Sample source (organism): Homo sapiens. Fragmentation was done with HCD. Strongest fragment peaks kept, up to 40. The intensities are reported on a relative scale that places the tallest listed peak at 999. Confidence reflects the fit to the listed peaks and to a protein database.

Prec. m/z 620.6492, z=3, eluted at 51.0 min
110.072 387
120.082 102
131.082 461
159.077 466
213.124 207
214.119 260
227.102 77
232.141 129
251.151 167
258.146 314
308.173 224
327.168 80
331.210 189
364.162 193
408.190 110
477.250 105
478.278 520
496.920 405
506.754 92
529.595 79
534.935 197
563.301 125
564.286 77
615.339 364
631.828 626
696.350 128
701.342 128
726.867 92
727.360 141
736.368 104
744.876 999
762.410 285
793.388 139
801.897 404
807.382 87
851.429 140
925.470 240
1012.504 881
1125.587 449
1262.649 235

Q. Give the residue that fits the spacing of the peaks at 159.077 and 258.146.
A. The match is valine (V): gap 99.069, residue mass 99.068.

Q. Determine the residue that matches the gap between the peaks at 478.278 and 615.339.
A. The distance between the peaks is 137.061, which fits the residue mass of histidine (H), 137.059.

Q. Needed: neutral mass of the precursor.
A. The neutral mass is 1858.926 Da, from (m/z − 1.00728) × 3.

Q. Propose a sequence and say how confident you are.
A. SAVNPEHLSYFHFVGR (99%)

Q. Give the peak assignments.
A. imm(H) = 110.07, imm(F) = 120.08, a2 = 131.08, b2 = 159.08, int. VN = 214.12, int. PE = 227.10, y2 = 232.14, int. HL = 251.15, b3 = 258.15, y5²⁺ = 308.17, y3 = 331.21, int. PEH = 364.16, int. PEHL = 477.25, y4 = 478.28, y8²⁺ = 506.75, y13³⁺ = 534.94, y9²⁺ = 563.30, y5 = 615.34, y10²⁺ = 631.83, y11²⁺ = 696.35, y12-NH3²⁺ = 736.37, y12²⁺ = 744.88, y6 = 762.41, y13-NH3²⁺ = 793.39, y13²⁺ = 801.90, y14²⁺ = 851.43, y7 = 925.47, y8 = 1012.50, y9 = 1125.59, y10 = 1262.65